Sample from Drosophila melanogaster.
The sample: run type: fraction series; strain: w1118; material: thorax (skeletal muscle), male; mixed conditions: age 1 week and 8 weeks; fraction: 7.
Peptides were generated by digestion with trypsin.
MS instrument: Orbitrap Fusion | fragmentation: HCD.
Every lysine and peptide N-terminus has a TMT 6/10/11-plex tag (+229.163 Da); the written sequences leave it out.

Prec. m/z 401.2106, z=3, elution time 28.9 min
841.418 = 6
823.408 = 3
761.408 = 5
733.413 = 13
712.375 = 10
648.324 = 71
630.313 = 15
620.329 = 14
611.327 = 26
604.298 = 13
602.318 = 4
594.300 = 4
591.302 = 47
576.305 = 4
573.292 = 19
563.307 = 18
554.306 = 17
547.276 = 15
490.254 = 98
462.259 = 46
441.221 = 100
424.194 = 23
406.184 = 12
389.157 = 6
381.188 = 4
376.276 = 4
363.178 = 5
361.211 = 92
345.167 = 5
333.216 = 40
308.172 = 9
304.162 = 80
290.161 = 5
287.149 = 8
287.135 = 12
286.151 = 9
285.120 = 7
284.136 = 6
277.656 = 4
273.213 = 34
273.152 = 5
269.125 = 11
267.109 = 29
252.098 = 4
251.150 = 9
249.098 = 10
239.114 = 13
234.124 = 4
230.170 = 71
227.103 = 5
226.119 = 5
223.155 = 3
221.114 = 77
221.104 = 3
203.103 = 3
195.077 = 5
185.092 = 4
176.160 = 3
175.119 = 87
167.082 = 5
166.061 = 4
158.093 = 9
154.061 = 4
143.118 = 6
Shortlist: {"METGLHER": "secure"}
PTMs: only the fixed ones | Molecular formula: C47[13C]4H85N14[15N]O16S | Monoisotopic mass: 1200.6124 Da | Bonds covered: 7 of 7 | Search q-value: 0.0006 | Measured neutral mass: 1200.610 Da
Annotated peaks: y1-NH3 = 158.093 | y1 = 175.119 | y3++ = 221.114 | int LH-CO = 223.155 | intact tag = 230.170 | int HE-CO = 239.114 | int HE-H2O = 249.098 | int LH = 251.150 | int HE = 267.109 | y4++ = 277.656 | y2-H2O = 286.151 | y2-NH3 = 287.135 | y2 = 304.162 | int GLH = 308.172 | a1 = 333.216 | b1 = 361.211 | y3-NH3 = 424.194 | y3 = 441.221 | a2 = 462.259 | b2 = 490.254 | y4 = 554.306 | a3 = 563.307 | b3-H2O = 573.292 | b3 = 591.302 | y5-NH3 = 594.300 | y5 = 611.327 | a4 = 620.329 | b4-H2O = 630.313 | b4 = 648.324 | y6 = 712.375 | a5 = 733.413 | b5 = 761.408 | y7-H2O = 823.408 | y7 = 841.418